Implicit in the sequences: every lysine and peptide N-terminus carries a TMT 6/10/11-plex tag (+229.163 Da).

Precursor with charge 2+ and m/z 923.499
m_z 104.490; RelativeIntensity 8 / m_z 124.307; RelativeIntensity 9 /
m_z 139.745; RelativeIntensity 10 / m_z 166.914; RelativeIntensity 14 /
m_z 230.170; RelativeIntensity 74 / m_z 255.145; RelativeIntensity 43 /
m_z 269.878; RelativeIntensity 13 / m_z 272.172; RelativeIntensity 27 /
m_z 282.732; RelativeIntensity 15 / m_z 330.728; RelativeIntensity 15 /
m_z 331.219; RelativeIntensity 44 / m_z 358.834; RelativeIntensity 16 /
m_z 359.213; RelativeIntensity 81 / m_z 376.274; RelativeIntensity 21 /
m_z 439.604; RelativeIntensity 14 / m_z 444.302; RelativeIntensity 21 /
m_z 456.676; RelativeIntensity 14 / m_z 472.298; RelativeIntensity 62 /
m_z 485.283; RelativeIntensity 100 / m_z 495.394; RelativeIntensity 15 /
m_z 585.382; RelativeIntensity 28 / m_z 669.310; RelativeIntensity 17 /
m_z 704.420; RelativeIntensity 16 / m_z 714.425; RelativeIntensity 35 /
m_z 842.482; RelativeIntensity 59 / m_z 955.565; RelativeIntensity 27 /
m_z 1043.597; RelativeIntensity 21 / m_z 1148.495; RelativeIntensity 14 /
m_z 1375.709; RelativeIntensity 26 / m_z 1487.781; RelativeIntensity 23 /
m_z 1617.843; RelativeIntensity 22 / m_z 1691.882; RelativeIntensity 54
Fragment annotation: 272.172 -> y2 +PR, 485.283 -> y4 +NV, 1487.781 -> y13, 359.213 -> b1 +E, 472.298 -> b2 +L, 585.382 -> b3 +L, 714.425 -> b4 +E, 842.482 -> b5 +Q, 955.565 -> b6 +I, 255.145 -> y2-NH3, 331.219 -> a1, 444.302 -> a2, 230.170 -> tag ion
Putative peptide: ELLEQISGFDNVPR
Probability correct: 0.99
Competing matches: -
Modified residues: only the fixed ones; Formula: C79[13C]4H133N20[15N]O26; Theoretical neutral mass: 1844.9835 Da; Intensity explained: 65%; Bond coverage: 8 of 13

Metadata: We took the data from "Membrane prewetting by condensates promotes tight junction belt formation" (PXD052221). Taxonomy: Canis lupus familiaris. Cleavage enzyme: trypsin. Run on Orbitrap Fusion Lumos.